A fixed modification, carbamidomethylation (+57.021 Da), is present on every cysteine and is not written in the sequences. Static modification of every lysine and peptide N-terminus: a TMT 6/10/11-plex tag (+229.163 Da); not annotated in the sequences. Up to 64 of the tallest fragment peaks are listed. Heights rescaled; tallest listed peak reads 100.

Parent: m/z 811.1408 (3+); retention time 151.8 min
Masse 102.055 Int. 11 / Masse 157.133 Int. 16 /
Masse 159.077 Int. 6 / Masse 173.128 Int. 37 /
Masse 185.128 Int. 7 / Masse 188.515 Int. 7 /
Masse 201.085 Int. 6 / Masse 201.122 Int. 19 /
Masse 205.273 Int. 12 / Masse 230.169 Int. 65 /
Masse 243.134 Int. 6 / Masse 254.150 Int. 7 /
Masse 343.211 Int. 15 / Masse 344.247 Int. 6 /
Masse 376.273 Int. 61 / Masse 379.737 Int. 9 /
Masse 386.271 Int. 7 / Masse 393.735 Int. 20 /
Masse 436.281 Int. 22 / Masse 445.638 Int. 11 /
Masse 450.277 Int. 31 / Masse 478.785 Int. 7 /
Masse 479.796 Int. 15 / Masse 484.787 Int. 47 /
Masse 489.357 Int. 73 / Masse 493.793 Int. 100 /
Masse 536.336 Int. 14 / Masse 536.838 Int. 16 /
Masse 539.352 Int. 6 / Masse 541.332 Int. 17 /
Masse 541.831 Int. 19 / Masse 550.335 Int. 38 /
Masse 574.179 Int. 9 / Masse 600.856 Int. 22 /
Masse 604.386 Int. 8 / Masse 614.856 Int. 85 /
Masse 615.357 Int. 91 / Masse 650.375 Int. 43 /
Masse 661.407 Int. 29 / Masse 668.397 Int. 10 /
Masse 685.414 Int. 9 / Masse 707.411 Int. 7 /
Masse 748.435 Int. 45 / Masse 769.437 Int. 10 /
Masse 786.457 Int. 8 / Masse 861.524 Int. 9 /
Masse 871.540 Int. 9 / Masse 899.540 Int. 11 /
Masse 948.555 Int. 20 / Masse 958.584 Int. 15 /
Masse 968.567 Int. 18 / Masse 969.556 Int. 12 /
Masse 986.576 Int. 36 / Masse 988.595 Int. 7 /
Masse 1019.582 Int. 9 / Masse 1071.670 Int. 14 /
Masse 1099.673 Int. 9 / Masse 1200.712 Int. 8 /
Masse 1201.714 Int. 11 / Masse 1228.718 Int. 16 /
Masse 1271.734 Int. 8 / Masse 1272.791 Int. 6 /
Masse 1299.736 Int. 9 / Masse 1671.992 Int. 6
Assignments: y(1)+ +K = 376.273; y(2)+ +L = 489.357; y(3)+ +D = 604.386; y(4)+ +G = 661.407; y(5)+ +S = 748.435; y(6)+ +L = 861.524; y(7)+ +S = 948.555; y(8)+ +A = 1019.582; b(1)+ +R = 386.271; b(4)+ +AVE = 685.414; b(4)++ = 343.211; b(5)+ +T = 786.457; b(5)++ = 393.735; b(6)+ +L = 899.540; b(6)++ = 450.277; b(7)+ +S = 986.576; b(7)++ = 493.793; b(8)+ +I = 1099.673; b(8)++ = 550.335; b(9)+ +E = 1228.718; b(9)++ = 614.856; b(10)+ +A = 1299.736; b(10)++ = 650.375; b(3)-NH3+ = 539.352; b(4)-NH3+ = 668.397; b(5)-NH3+ = 769.437; b(7)-H2O+ = 968.567; b(7)-NH3+ = 969.556; b(7)-H2O++ = 484.787; b(8)-H2O++ = 541.332; b(8)-NH3++ = 541.831; a(6)+ = 871.540; a(7)+ = 958.584; a(8)+ = 1071.670; a(9)+ = 1200.712; a(10)+ = 1271.734; internal AL-CO = 157.133; internal AS = 159.077; internal LS-CO = 173.128; internal AL = 185.128; internal EA = 201.085; internal LS = 201.122; internal IE = 243.134; imm E = 102.055; whole tag = 230.169; b(9)++ M+1 = 615.357; a(9)+ M+1 = 1201.714
Assignment: RAVETLSIEALASLSGDLK, very high, 99%
Mods: only the fixed ones | Intensity explained: 86% | Bond coverage: 16 of 18 | Source protein: creatine kinase (CKB, A0A671XBF3) | Species: Sparus aurata | Precursor neutral mass: 2430.401 Da

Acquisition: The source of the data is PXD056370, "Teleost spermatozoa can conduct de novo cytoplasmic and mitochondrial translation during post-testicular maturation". Taxonomy: Sparus aurata. The proteins underwent trypsin digestion. Fragmentation | HCD.